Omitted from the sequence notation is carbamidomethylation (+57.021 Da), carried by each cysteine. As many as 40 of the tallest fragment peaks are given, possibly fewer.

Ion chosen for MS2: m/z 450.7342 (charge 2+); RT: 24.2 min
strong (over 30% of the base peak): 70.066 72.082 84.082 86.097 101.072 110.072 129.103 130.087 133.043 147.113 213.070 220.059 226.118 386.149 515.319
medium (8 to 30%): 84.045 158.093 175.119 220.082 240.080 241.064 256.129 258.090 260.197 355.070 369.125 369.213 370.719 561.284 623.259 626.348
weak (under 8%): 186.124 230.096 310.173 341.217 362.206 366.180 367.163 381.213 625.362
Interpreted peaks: [(147.113, "y1"), (260.197, "y2"), (515.319, "y5"), (370.719, "y7++"), (258.090, "b2"), (386.149, "b3"), (129.103, "y1-H2O"), (130.087, "y1-NH3"), (625.362, "y6-H2O"), (626.348, "y6-NH3"), (362.206, "y7-NH3++"), (240.080, "b2-H2O"), (369.125, "b3-NH3"), (623.259, "b6-H2O"), (133.043, "a1"), (230.096, "a2"), (226.118, "internal PQ"), (256.129, "internal PSA"), (369.213, "internal PSAL"), (70.066, "Imm-P"), (84.045, "Imm-Q-NH3"), (84.082, "Imm-K-NH3"), (86.097, "Imm-L/I"), (101.072, "Imm-Q")]
Candidate: CPQPSALK
Conf.: firm
Lower-ranked matches: -
Chemical formula: C38H65N11O12S
Calculated monoisotopic mass: 899.4535 Da
Precursor mass error: +0.4 ppm
Explained intensity: 73%
Source protein: NADH:ubiquinone oxidoreductase subunit V3 (NdufV3, Q9VZ01)
Residues: 102-109
Organism: Drosophila melanogaster

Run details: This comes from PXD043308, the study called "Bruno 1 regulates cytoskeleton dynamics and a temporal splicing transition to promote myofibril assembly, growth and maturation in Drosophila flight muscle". Source species: Drosophila melanogaster. Peptides were generated by digestion with trypsin. Mass spectrometer Q Exactive HF, fragmentation HCD.